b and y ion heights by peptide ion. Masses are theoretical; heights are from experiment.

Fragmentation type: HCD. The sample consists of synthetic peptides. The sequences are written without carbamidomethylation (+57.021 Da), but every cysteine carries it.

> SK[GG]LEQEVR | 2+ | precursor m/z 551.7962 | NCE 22
175.119:14 <y1>;274.187:18 <y2>;330.177:37 <b2>;403.230:7 <y3>;443.261:22 <b3>;508.280:12 <y7^2+>;531.289:18 <y4>;572.304:8 <b4>;660.331:37 <y5>;700.362:6 <b5>;
773.415:100 <y6>;829.405:12 <b6>;928.473:10 <b7>

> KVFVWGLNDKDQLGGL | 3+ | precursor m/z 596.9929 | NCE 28
132.102:97 <y1>;189.123:100 <y2>;228.171:7 <b2>;246.145:43 <y3>;359.229:15 <y4>;375.239:22 <b3>;474.307:53 <b4>;480.243:6 <y9^2+>;651.846:9 <b11^2+>;660.387:52 <b5>;
707.870:14 <y13^2+>;715.875:71 <b12^2+>;717.408:67 <b6>;730.409:20 <y7>;772.417:47 <b13^2+>;800.928:34 <b14^2+>;829.438:57 <b15^2+>;845.436:28 <y8>;959.479:44 <y9>

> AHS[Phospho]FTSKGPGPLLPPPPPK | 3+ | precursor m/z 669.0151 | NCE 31
147.113:6 <y1>;209.103:68 <b2>;244.166:19 <y2>;268.166:3 <y5^2+>;316.692:10 <y6^2+>;341.218:47 <y3>;376.102:5 <b3>;438.271:52 <y4>;478.302:8 <y9^2+>;497.213:3 <b9^2+>;
525.724:4 <b10^2+>;535.324:31 <y5>;583.850:3 <y12^2+>;630.792:30 <b12^2+>;632.377:83 <y6>;687.334:100 <b13^2+>;691.414:6 <y14^2+>;735.861:15 <b14^2+>;741.938:5 <y15^2+>;745.461:10 <y7>;
784.387:9 <b15^2+>;815.472:7 <y16^2+>;881.440:3 <b17^2+>;898.971:10 <y17^2+>;955.598:6 <y9>;1012.619:4 <y10>;1109.672:6 <y11>;1166.693:11 <y12>

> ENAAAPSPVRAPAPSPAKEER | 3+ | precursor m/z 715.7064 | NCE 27
244.093:4 <b2>;315.130:7 <b3>;386.167:7 <b4>;457.204:8 <b5>;729.389:1 <y6>;752.915:4 <y14^2+>;796.431:3 <y15^2+>;816.421:1 <y7>;844.958:100 <y16^2+>;880.476:20 <y17^2+>;
913.474:2 <y8>;915.995:15 <y18^2+>;951.513:8 <y19^2+>;1232.638:1 <b13>

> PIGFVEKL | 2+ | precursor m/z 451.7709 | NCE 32
132.102:24 <y1>;211.144:52 <b2>;260.197:90 <y2>;268.166:40 <b3>;389.239:48 <y3>;415.234:45 <b4>;488.308:20 <y4>;514.302:23 <b5>;635.376:10 <y5>;643.345:13 <b6>;
692.398:100 <y6>;771.440:3 <b7>;805.482:45 <y7>